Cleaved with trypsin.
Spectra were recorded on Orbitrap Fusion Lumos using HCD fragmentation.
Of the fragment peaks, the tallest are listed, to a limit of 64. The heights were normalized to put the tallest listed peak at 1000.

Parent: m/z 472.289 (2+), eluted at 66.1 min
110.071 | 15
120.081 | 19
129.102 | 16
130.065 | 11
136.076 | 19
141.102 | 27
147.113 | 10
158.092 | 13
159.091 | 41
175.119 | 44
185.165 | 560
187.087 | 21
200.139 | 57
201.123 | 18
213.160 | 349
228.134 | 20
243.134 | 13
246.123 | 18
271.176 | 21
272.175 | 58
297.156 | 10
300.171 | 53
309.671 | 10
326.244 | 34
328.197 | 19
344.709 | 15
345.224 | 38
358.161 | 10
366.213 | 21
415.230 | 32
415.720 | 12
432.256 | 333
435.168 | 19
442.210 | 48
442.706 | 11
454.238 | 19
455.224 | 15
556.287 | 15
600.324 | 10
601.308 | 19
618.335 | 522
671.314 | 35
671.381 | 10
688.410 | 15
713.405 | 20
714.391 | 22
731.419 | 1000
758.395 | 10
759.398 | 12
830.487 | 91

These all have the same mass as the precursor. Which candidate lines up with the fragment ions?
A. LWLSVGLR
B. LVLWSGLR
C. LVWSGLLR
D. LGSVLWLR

Answer: B

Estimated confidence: 99%
Explained peaks: 158.09: y1-NH3, 159.09: imm. W, 175.12: y1, 185.17: a2, 213.16: b2, 271.18: y2-NH3, 272.18: int(LW-CO), 300.17: int(LW), 309.67: y5++, 326.24: b3, 328.20: y3-NH3, 345.22: y3, 366.21: y6++, 415.23: y4-NH3, 432.26: y4, 600.32: y5-H2O, 601.31: y5-NH3, 618.34: y5, 713.41: y6-H2O, 714.39: y6-NH3, 731.42: y6, 830.49: y7